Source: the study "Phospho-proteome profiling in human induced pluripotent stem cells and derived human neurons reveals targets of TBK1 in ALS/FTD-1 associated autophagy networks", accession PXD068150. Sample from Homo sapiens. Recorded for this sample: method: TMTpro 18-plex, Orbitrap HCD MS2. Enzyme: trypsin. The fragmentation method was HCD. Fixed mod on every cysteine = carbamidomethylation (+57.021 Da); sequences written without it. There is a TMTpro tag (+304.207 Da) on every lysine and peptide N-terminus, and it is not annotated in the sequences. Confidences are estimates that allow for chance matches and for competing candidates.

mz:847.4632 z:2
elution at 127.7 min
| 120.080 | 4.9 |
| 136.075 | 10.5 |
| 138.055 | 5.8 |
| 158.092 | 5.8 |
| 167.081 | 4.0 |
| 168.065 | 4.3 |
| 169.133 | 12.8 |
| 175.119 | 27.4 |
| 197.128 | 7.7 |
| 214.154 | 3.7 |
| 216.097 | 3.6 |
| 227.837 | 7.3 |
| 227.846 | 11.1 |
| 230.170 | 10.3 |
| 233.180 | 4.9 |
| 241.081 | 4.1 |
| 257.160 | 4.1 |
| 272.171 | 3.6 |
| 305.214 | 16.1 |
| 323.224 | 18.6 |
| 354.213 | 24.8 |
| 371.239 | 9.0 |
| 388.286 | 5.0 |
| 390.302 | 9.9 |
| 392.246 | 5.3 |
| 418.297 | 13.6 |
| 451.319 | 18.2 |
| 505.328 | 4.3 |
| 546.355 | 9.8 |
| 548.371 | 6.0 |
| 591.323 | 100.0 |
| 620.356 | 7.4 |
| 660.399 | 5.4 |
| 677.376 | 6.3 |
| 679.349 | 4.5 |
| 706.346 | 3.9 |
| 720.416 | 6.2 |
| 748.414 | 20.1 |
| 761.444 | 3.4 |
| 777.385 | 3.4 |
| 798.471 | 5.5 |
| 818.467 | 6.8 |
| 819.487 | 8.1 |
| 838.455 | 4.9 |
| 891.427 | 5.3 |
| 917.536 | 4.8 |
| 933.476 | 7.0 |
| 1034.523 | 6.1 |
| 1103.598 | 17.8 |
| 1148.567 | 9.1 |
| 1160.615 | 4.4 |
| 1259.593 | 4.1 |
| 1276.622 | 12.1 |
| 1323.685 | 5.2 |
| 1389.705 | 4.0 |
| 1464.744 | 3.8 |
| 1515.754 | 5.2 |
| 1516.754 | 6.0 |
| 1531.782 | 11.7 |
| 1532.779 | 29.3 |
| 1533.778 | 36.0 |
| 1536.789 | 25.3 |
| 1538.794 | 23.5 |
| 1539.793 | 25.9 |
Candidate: LQNTGVADGYPVR
Confidence: confident, 99%
Formula: C68[13C]7H121N19[15N]2O23 | Theoretical neutral mass: 1692.9120 Da | Explained intensity: 50% | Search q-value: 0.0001 | Protein match: Palladin (PALLD, Q8WX93) | Residues: 1240-1252 | Precursor neutral mass: 1692.912 Da | Residues the ladder does not order: P11-V12
Explained peaks:
- 136.075: imm(Y)
- 158.092: y1-NH3+
- 169.133: internal PV-CO
- 175.119: y1+
- 197.128: internal PV
- 216.097: internal NT
- 257.160: y2-NH3+
- 305.214: cleaved tag
- 354.213: y3-NH3+
- 371.239: y3+
- 390.302: a1+
- 418.297: b1+
- 546.355: b2+
- 591.323: y5+
- 660.399: b3+
- 706.346: y6+
- 761.444: b4+
- 777.385: y7+
- 818.467: b5+
- 838.455: parent-H2O++
- 917.536: b6+
- 933.476: y9+
- 1034.523: y10+
- 1103.598: b8+
- 1148.567: y11+
- 1160.615: b9+
- 1259.593: y12-NH3+
- 1276.622: y12+
- 1323.685: b10+